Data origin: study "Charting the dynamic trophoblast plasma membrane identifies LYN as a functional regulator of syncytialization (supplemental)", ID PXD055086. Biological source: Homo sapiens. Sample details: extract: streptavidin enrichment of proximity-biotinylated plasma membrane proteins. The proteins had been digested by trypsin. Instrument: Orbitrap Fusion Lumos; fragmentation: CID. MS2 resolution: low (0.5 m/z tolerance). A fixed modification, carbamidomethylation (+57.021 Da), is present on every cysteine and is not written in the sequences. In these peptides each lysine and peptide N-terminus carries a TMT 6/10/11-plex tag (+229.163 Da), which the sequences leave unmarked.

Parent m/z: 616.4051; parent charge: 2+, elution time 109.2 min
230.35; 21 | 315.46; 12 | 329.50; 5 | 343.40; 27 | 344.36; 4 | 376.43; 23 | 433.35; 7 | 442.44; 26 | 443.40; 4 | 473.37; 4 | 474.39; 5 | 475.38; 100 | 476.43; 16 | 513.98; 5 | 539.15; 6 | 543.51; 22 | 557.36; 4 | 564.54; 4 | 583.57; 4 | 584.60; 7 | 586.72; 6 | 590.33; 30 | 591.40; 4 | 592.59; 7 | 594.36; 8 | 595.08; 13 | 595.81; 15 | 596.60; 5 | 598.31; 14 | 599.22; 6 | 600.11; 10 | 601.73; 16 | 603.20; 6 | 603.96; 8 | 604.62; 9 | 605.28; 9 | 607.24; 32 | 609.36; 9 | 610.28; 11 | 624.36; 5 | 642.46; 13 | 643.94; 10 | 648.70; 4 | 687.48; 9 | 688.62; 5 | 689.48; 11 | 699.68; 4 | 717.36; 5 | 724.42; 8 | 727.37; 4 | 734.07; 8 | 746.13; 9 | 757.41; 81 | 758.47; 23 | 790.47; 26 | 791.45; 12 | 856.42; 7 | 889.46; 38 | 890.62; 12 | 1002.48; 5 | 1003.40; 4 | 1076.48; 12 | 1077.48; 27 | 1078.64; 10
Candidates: {"IVTVDVK": "confident"}
Formula: C51[13C]8H104N10[15N]2O15; Backbone bonds with an ion: 6 of 6; Protein: Protein sidekick-2 (SDK2, Q58EX2); Organism: Homo sapiens; Observed mass: 1230.796 Da
Labelled peaks: 315.46 = a1; 343.40 = b1; 376.43 = y1; 442.44 = b2; 443.40 = b2 M+1; 475.38 = y2; 476.43 = y2 M+1; 543.51 = b3; 590.33 = y3; 591.40 = y3 M+1; 607.24 = precursor-H2O²⁺; 624.36 = b4-H2O; 642.46 = b4; 689.48 = y4; 757.41 = b5; 758.47 = b5 M+1; 790.47 = y5; 791.45 = y5 M+1; 856.42 = b6; 889.46 = y6; 890.62 = y6 M+1